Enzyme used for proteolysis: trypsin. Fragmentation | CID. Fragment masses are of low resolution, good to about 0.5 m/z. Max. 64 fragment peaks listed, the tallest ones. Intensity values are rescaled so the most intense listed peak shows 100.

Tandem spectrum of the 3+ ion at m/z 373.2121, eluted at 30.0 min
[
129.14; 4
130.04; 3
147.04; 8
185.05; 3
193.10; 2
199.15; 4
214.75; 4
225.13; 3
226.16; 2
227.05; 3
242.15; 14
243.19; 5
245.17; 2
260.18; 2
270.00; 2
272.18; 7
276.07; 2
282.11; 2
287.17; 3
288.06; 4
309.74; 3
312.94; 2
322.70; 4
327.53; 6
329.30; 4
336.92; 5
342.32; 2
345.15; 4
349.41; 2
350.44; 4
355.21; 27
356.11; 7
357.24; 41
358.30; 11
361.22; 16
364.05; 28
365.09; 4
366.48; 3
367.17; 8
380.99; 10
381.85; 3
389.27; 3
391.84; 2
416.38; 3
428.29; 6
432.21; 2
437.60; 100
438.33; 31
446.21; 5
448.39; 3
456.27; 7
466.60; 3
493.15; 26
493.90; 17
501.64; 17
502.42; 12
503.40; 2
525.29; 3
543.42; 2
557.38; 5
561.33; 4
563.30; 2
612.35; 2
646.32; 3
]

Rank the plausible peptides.
KLDVSEGTIR
P(correct): 99%

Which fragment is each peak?
357.24,b3
438.33,b4-18 or y8(2+)
242.15,b2
358.30,b3 M+1
380.99,y7(2+)
367.17,precursor-18(3+)
456.27,b4
446.21,y4
389.27,y3
543.42,b5